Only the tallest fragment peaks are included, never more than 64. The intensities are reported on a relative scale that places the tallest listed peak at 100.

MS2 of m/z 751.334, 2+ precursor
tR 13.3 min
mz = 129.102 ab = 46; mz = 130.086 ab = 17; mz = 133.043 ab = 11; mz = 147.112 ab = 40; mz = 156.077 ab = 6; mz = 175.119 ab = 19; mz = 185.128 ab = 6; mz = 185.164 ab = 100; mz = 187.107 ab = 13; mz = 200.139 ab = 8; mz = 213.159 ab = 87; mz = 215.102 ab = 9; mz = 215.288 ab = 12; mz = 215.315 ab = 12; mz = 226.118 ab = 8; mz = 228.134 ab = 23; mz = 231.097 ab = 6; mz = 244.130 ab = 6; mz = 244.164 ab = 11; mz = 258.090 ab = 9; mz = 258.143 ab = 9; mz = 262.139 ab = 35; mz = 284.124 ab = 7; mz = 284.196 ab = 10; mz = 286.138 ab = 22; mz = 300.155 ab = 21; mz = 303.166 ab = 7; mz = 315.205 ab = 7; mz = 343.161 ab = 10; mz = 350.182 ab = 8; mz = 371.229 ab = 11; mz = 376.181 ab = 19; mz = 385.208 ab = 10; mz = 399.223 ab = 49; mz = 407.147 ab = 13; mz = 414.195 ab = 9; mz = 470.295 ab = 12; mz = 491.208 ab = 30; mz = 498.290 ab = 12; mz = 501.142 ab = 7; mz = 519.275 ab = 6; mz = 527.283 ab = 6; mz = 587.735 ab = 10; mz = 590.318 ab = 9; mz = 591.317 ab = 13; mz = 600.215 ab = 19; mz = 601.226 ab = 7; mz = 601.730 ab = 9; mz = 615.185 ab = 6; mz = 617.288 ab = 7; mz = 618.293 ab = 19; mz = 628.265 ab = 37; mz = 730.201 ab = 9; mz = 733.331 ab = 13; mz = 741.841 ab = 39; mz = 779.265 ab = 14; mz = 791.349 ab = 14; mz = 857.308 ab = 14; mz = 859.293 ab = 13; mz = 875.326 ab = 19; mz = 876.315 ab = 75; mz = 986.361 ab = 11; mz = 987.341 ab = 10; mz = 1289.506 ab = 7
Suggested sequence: VLADVQPC[Trioxidation]HDNDK
Confidence in the match: 90%
Next best: n/a
Explained intensity: 70%
Bonds covered: 11 of 12
Measured neutral mass: 1500.653 Da
Stretches of unproven order: V1-L2
Fragment ions: y1-H2O 129.102 | y1-NH3 130.086 | y1 147.112 | internal LA 185.128 | a2 185.164 | internal DV-CO 187.107 | internal VQ-CO 200.139 | b2 213.159 | internal DV 215.102 | internal QP 226.118 | internal VQ 228.134 | y2-H2O 244.130 | y2 262.139 | b3 284.196 | internal ADV 286.138 | internal LAD 300.155 | internal DVQ 343.161 | a4 371.229 | y3 376.181 | b4 399.223 | internal ADVQ 414.195 | a5 470.295 | y4 491.208 | b5 498.290 | internal PC[Trioxidation]HD 501.142 | y10-NH3^2+ 601.226 | y10-NH3^2+ iso1 601.730 | internal PC[Trioxidation]HDN 615.185 | y5 628.265 | y6 779.265 | y7-NH3 859.293 | y7 876.315 | y8-H2O 986.361 | y8-NH3 987.341 | y11 1289.506

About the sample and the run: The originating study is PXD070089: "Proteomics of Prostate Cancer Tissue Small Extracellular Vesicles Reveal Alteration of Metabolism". The sample derives from Mus musculus. The sample: material: prostate tissue small extracellular vesicles; extract: ultracentrifugation with iodixanol density cushion. The proteins underwent trypsin digestion. Instrument: Q Exactive HF (fragmentation by HCD).